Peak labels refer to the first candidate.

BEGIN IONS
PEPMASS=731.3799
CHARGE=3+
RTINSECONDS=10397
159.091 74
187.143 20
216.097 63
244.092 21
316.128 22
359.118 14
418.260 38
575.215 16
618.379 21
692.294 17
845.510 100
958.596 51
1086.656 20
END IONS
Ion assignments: 159.09 Imm-W; 216.10 a2; 244.09 b2; 316.13 internal WE; 359.12 b3; 418.26 y4; 575.22 b5-H2O; 618.38 y6; 692.29 b6; 845.51 y8; 958.60 y9; 1086.66 y10
Shortlist:
#1 NEDSFVVWEQIINSLSALK, probability 90%
Modifications: none; Elemental formula: C99H154N24O32; Precursor mass error: +0.8 ppm; Intensity explained: 96%; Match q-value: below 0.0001; Order not shown by the fragments: N1-E2, S4-V6, V7-E9, I12-N13, S14-L15, S16-K19

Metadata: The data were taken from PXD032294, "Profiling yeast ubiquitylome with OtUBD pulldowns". The sample is from Saccharomyces cerevisiae. The study tests an affinity resin built from a high-affinity ubiquitin-binding domain (OtUBD) for enriching ubiquitylated proteins from budding yeast lysates. One experiment compares OtUBD resin with a control resin under native and denaturing lysis. A second compares OtUBD-enriched ubiquitylomes of wild-type yeast with E3 ligase deletion strains (bre1Δ, pib1Δ) by label-free quantitation. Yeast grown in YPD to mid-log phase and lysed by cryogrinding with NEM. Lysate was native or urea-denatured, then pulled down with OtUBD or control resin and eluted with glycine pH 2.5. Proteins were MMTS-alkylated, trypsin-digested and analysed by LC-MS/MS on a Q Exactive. Conditions of this sample: material: whole cell lysate, affinity pulldown eluate; medium: YPD; time: mid-exponential phase. Digestion was done with trypsin. Instrument: Q Exactive.